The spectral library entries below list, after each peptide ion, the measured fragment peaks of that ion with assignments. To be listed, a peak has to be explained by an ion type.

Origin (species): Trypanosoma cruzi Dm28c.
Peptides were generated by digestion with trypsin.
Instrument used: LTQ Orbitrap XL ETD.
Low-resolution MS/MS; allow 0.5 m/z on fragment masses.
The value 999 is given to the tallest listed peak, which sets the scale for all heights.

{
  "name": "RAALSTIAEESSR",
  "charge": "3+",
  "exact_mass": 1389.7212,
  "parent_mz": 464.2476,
  "ms2": [[175.08, 62, "y1"], [262.15, 131, "y2"], [339.53, 517, "y6^2"], [349.22, 331, "y3"], [357.36, 476, "b7^2"], [383.89, 92, "b8-H2O^2"], [392.81, 832, "b8^2"], [396.17, 123, "y7^2"], [412.35, 105, "b4"], [478.22, 641, "y4"], [479.27, 109, "y4 iso1"], [499.43, 67, "b5"], [521.88, 493, "b10^2"], [546.93, 66, "y10^2"], [565.46, 274, "b11^2"], [582.37, 293, "y11^2 or b6-H2O"], [589.26, 66, "y5-H2O"], [607.27, 999, "y5"], [608.35, 201, "y5 iso1"], [678.27, 943, "y6"], [679.26, 209, "y6 iso1"], [713.38, 521, "b7"], [714.47, 131, "b7 iso1"], [784.51, 200, "b8"]]
}
Confidence: 0.99

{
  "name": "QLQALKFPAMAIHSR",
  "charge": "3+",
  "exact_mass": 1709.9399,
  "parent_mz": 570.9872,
  "ms2": [[224.24, 66, "b2-H2O"], [242.12, 66, "b2"], [262.11, 130, "y2"], [352.22, 98, "b3-H2O"], [353.14, 281, "b3-NH3"], [399.22, 558, "y3"], [400.29, 155, "y3 iso1"], [423.27, 146, "b4-H2O"], [424.29, 331, "y11^3 or b4-NH3"], [441.87, 785, "y8^2"], [499.52, 62, "b9^2"], [512.34, 519, "y4"], [513.30, 195, "y4 iso1"], [515.41, 514, "y9^2"], [526.32, 179, "a5"], [536.30, 311, "b5-H2O"], [579.54, 298, "y10^2"], [583.34, 659, "y5"], [584.36, 209, "y5 iso1"], [636.10, 231, "y11^2"], [664.45, 130, "b6-H2O"], [671.56, 563, "y12^2"], [714.39, 461, "y6"], [715.36, 271, "y6 iso1"], [735.58, 999, "y13^2"], [785.37, 206, "y7"], [882.40, 482, "y8"], [883.43, 187, "y8 iso1"]]
}
Confidence: 0.99

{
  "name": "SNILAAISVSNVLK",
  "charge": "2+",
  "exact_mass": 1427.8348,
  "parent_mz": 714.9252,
  "ms2": [[315.18, 86, "b3"], [411.23, 53, "b4-NH3"], [428.26, 81, "b4"], [473.31, 580, "y4"], [474.23, 136, "y4 iso1"], [481.35, 50, "b5-H2O"], [482.25, 53, "b5-NH3"], [499.22, 203, "b5"], [553.27, 164, "b6-NH3"], [554.25, 70, "b6-NH3 iso1"], [560.34, 435, "y5"], [561.36, 79, "y5 iso1"], [570.30, 241, "b6"], [655.46, 69, "a7"], [659.43, 425, "y6"], [660.41, 126, "y6 iso1"], [665.38, 57, "b7-H2O"], [683.36, 467, "b7"], [746.40, 999, "y7"], [747.49, 214, "y7 iso1"], [752.51, 74, "b8-H2O"], [770.55, 181, "b8"], [771.59, 55, "b8 iso1"], [851.48, 159, "b9-H2O"], [859.58, 407, "y8"], [860.48, 177, "y8 iso1"], [869.46, 90, "b9"], [912.54, 128, "y9-H2O"], [930.49, 607, "y9"], [931.53, 254, "y9 iso1"], [938.55, 190, "b10-H2O"], [956.48, 307, "b10"], [957.58, 154, "b10 iso1"], [1001.52, 377, "y10"], [1002.58, 84, "y10 iso1"], [1053.64, 51, "b11-NH3"], [1114.58, 126, "y11"], [1115.62, 82, "y11 iso1"], [1169.69, 109, "b12"], [1170.62, 71, "b12 iso1"], [1282.66, 110, "b13"]]
}
Confidence: 0.99

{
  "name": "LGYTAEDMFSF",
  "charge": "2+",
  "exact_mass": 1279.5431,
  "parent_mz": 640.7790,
  "ms2": [[253.13, 407, "y2"], [382.13, 171, "y3-H2O"], [400.13, 331, "y3"], [417.12, 129, "b4-H2O"], [435.22, 194, "b4"], [506.28, 180, "b5"], [531.20, 337, "y4"], [617.26, 306, "b6-H2O"], [646.20, 154, "y5"], [750.40, 377, "b7"], [775.40, 180, "y6"], [828.35, 279, "y7-H2O"], [846.30, 202, "y7"], [863.38, 111, "b8-H2O"], [881.29, 938, "b8"], [882.38, 172, "b8 iso1"], [947.39, 185, "y8"], [1028.55, 999, "b9"], [1029.58, 138, "b9 iso1"], [1092.44, 114, "y9-H2O"], [1097.43, 156, "b10-H2O"], [1115.51, 432, "b10"]]
}
Confidence: 0.99